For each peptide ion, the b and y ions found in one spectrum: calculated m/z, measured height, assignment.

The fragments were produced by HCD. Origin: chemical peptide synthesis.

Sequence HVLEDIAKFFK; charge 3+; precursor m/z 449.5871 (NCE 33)
147.11 / 221 [y1]
237.13 / 686 [b2]
240.13 / 13 [b4++]
285.18 / 36 [y4++]
294.18 / 292 [y2]
297.65 / 7 [b5++]
320.69 / 78 [y5++]
350.22 / 218 [b3]
377.24 / 93 [y6++]
434.75 / 33 [y7++]
441.25 / 417 [y3]
479.26 / 229 [b4]
499.27 / 28 [y8++]
527.29 / 59 [b9++]
555.81 / 77 [y9++]
569.34 / 252 [y4]
594.29 / 999 [b5]
600.82 / 11 [b10++]
605.35 / 20 [y10++]
640.38 / 517 [y5]
707.37 / 168 [b6]
753.47 / 55 [y6]
778.41 / 112 [b7]
868.49 / 91 [y7]
906.50 / 18 [b8]
997.54 / 70 [y8]
1053.57 / 5 [b9]
1110.62 / 9 [y9]

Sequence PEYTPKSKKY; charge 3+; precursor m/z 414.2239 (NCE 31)
182.08 / 783 [y1]
227.10 / 999 [b2]
263.16 / 80 [y4++]
310.18 / 550 [y2]
327.20 / 115 [y5++]
358.68 / 20 [b6++]
375.73 / 695 [y6++]
390.17 / 382 [b3]
426.25 / 325 [y7++]
438.27 / 112 [y3]
466.25 / 94 [b8++]
491.21 / 350 [b4]
507.78 / 362 [y8++]
525.30 / 525 [y4]
530.30 / 213 [b9++]
572.31 / 723 [y9++]
588.27 / 49 [b5]
653.40 / 200 [y5]
750.45 / 763 [y6]
803.39 / 17 [b7]
851.50 / 289 [y7]
931.49 / 34 [b8]

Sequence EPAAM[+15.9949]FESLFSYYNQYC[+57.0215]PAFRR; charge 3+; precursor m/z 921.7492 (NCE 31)
175.12 / 144 [y1]
227.10 / 65 [b2]
323.69 / 29 [y5++]
369.18 / 30 [b4]
403.71 / 13 [y6++]
485.24 / 21 [y7++]
549.27 / 21 [y8++]
606.29 / 55 [y9++]
646.38 / 32 [y5]
687.82 / 48 [y10++]
769.35 / 63 [y11++]
806.41 / 23 [y6]
812.87 / 231 [y12++]
886.40 / 294 [y13++]
942.95 / 215 [y14++]
986.46 / 749 [y15++]
1050.98 / 596 [y16++]
1124.52 / 999 [y17++]
1198.04 / 182 [y18++]
1233.55 / 93 [y19++]
1269.07 / 54 [y20++]

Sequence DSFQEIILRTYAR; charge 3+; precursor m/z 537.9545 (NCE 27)
175.12 / 5 [y1]
203.07 / 83 [b2]
333.69 / 31 [y5++]
350.13 / 17 [b3]
390.23 / 57 [y6++]
446.77 / 134 [y7++]
478.19 / 7 [b4]
503.31 / 189 [y8++]
510.27 / 19 [y4]
567.84 / 722 [y9++]
607.24 / 9 [b5]
631.86 / 999 [y10++]
705.40 / 610 [y11++]
748.91 / 23 [y12++]

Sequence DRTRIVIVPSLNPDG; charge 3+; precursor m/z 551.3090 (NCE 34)
191.07 / 21 [y2]
272.14 / 8 [b2]
288.12 / 583 [y3]
371.22 / 17 [b6++]
402.16 / 19 [y4]
427.76 / 57 [b7++]
477.30 / 187 [b8++]
525.82 / 32 [b9++]
569.34 / 482 [b10++]
625.88 / 389 [b11++]
682.90 / 999 [b12++]
854.52 / 11 [b7]
953.59 / 29 [b8]
1137.67 / 10 [b10]

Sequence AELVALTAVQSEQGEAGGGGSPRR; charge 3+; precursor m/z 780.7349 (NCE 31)
175.12 / 68 [y1]
201.09 / 488 [b2]
314.17 / 395 [b3]
315.18 / 62 [y6++]
407.72 / 13 [y9++]
413.24 / 86 [b4]
428.27 / 10 [y3]
472.24 / 6 [y10++]
484.28 / 71 [b5]
500.75 / 10 [y11++]
515.30 / 14 [y4]
564.78 / 45 [y12++]
572.33 / 8 [y5]
597.36 / 17 [b6]
629.30 / 19 [y13++]
672.82 / 77 [y14++]
698.41 / 8 [b7]
736.85 / 99 [y15++]
743.39 / 14 [y8]
786.38 / 214 [y16++]
814.43 / 41 [y9]
821.90 / 300 [y17++]
872.42 / 617 [y18++]
928.96 / 484 [y19++]
943.47 / 15 [y10]
964.48 / 999 [y20++]
1000.49 / 15 [y11]
1014.02 / 362 [y21++]
1070.56 / 148 [y22++]
1128.55 / 15 [y12]
1344.63 / 8 [y14]
1472.68 / 8 [y15]

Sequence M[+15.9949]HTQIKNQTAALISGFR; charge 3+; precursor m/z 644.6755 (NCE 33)
175.12 / 214 [y1]
285.10 / 594 [b2]
379.21 / 161 [y3]
386.15 / 126 [b3]
435.22 / 89 [b7++]
466.24 / 674 [y4]
499.25 / 60 [b8++]
514.21 / 254 [b4]
549.77 / 23 [b9++]
579.32 / 773 [y5]
585.29 / 131 [b10++]
620.81 / 69 [b11++]
627.29 / 366 [b5]
653.37 / 98 [y12++]
677.35 / 20 [b12++]
692.41 / 643 [y6]
755.39 / 84 [b6]
763.45 / 965 [y7]
773.94 / 22 [y14++]
824.46 / 136 [y15++]
834.48 / 999 [y8]
869.43 / 26 [b7]
935.53 / 572 [y9]
1063.59 / 185 [y10]
1177.63 / 177 [y11]
1305.73 / 27 [y12]

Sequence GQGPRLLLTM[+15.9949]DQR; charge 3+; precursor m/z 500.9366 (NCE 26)
175.12 / 22 [y1]
186.09 / 175 [b2]
243.11 / 24 [b3]
283.12 / 31 [y4++]
303.18 / 261 [y2]
305.18 / 6 [b6++]
333.65 / 147 [y5++]
361.72 / 47 [b7++]
390.19 / 41 [y6++]
418.20 / 103 [y3]
418.26 / 29 [b8++]
468.78 / 23 [b9++]
496.26 / 17 [b5]
542.30 / 5 [b10++]
565.24 / 199 [y4]
609.35 / 49 [b6]
629.85 / 104 [y10++]
658.36 / 999 [y11++]
666.29 / 378 [y5]
722.43 / 210 [b7]
779.37 / 137 [y6]
835.51 / 132 [b8]
892.46 / 6 [y7]
936.56 / 17 [b9]
1005.54 / 5 [y8]